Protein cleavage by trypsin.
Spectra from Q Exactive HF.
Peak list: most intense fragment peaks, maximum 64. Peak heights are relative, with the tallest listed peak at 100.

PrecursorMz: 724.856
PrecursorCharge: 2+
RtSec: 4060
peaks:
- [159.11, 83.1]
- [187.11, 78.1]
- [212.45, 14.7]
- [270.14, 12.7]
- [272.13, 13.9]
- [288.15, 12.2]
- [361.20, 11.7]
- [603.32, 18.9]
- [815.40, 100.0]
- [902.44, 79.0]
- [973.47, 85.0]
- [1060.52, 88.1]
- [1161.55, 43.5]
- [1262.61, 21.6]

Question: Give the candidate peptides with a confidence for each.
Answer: SVTTSASPDELWR (0.99)

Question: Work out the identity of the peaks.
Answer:
| m/z | ion |
|---|---|
| 815.40 | y6 |
| 973.47 | y8 |
| 159.11 | a2 |
| 902.44 | y7 |
| 187.11 | b2 |
| 1161.55 | y10 |
| 1262.61 | y11 |
| 603.32 | y4 |
| 270.14 | b3-H2O |
| 288.15 | b3 |
| 361.20 | y2 |

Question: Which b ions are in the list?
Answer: b2 and b3.

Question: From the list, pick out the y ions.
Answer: y2, y4, y6, y7, y8, y10 and y11.

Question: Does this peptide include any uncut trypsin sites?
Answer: None present.

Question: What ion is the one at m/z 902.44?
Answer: m/z 902.44, ion y7, the last 7 residues (SPDELWR), charge 1+.